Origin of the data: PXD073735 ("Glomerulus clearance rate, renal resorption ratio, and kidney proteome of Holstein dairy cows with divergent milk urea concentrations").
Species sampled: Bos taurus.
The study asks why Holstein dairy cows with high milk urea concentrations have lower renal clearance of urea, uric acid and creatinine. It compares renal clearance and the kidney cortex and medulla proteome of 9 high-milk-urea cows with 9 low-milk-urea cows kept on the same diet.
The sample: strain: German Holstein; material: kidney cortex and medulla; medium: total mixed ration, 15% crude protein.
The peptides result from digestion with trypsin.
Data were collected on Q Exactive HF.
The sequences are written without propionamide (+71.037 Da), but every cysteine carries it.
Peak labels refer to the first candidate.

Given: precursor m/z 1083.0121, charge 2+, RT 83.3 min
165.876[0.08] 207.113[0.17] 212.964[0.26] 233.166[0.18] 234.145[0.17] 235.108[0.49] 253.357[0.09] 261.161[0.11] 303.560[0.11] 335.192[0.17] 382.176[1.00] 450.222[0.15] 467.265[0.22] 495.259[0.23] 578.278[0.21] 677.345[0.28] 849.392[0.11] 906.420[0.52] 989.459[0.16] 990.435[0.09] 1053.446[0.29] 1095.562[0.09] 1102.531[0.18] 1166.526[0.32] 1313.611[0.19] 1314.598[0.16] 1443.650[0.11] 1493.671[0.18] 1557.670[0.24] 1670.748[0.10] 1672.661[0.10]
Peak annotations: 234.15 is y(2), 335.19 is y(3), 450.22 is y(4), 578.28 is y(5), 677.35 is y(6), 849.39 is y(8), 906.42 is y(9), 1053.45 is y(10), 1166.53 is y(11), 1313.61 is y(12), 1557.67 is y(14), 1670.75 is y(15), 235.11 is b(2), 382.18 is b(3), 495.26 is b(4), 1102.53 is y(11)-CH4SO, 1493.67 is y(14)-CH4SO, 207.11 is a(2), 467.27 is a(4), 233.17 is int. FI-CO, 261.16 is int. FI
Putative peptide: AYFILDEFLM(+15.99)GGDVQDTSK, 99%
PTMs: oxidation on M10; Molecular formula: C97H145N21O33S; Monoisotopic mass: 2164.0034 Da; Precursor error: +2.9 ppm; Explained intensity: 82%; Bonds covered: 14 of 18; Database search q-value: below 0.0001; Source protein: AP-1 complex subunit sigma-1A (AP1S1, Q1JQ98); Precursor neutral mass: 2164.010 Da; Stretches of unproven order: A1-Y2, D6-E7, G12-D13, S18-K19